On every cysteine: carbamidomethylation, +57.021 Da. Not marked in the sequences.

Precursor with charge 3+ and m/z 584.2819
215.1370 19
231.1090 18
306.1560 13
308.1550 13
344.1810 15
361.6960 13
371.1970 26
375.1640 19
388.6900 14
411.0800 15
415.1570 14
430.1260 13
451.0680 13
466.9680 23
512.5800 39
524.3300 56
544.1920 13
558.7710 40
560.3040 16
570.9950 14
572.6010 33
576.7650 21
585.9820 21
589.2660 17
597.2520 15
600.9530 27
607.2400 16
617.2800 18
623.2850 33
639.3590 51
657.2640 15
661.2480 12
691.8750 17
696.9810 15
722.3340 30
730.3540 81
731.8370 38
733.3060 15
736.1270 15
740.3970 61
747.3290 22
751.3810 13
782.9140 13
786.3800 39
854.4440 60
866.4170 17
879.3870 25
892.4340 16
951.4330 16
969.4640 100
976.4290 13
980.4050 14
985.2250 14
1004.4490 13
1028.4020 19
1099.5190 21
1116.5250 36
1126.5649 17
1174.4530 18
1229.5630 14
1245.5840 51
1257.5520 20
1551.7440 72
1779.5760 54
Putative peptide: YQTIEFDNTDIHVR 99%
Monoisotopic mass: 1749.8322 Da; Error: -4.8 ppm; Share of listed intensity explained: 41%; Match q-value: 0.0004; Precursor neutral mass: 1749.824 Da; Order taken from the database: Y1-Q2, T3-I4, I11-R14
Peak annotations: int(TIE) 344.1810, y(6)-H2O++ 361.6960, b(3)-H2O 375.1640, y(4) 524.3300, y(9)++ 558.7710, b(5)-H2O 617.2800, y(10)++ 623.2850, y(5) 639.3590, y(12)++ 730.3540, y(6) 740.3970, y(7) 854.4440, b(7)-H2O 879.3870, y(8) 969.4640, y(9)-NH3 1099.5190, y(9) 1116.5250, y(10) 1245.5840

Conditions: Digestion of the proteins employed trypsin. The instrument was timsTOF Pro.